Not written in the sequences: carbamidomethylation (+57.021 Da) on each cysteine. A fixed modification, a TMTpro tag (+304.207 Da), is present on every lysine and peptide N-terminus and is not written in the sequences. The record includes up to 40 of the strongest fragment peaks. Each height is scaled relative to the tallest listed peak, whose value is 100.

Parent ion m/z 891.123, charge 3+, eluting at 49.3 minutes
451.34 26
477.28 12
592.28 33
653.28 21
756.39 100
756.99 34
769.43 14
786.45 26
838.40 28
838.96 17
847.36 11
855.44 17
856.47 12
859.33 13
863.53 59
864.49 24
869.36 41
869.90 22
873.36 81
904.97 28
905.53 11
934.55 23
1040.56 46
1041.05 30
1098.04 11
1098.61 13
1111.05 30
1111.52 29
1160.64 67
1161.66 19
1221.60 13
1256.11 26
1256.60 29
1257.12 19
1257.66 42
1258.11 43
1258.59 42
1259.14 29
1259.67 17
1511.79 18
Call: GDDGEDKGEPEAPEADK (90%)
PTMs: only the fixed ones; Chemical formula: C94[13C]21H182N22[15N]6O43; Calculated mass: 2670.3442 Da; Explained intensity: 46%; Bond coverage: 6 of 16; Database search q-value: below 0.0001; Protein match: Lipoprotein (KY5_5145, A0A291QFC6); Neutral mass: 2670.347 Da; Stretches of unproven order: G1-D2, G4-E9, P10-E11, P13-D16
Explained peaks: 451.34 (y1+), 477.28 (b2+), 592.28 (b3+), 756.39 (b9++), 863.53 (y5+), 864.49 (y5+ isotope), 869.36 (b11++), 904.97 (b12++), 934.55 (y6+), 1040.56 (y14++), 1098.04 (y15++), 1111.05 (b16++), 1160.64 (y8+), 1161.66 (y8+ isotope), 1511.79 (b9+)

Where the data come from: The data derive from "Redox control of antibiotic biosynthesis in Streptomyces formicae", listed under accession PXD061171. Taxon: Streptomyces formicae. The sample: material: whole-cell biomass; medium: SFM agar; time: 5 days growth. The digesting enzyme was trypsin. Run on Orbitrap Eclipse, fragmented with CID. Low-resolution MS/MS; allow 0.5 m/z on fragment masses.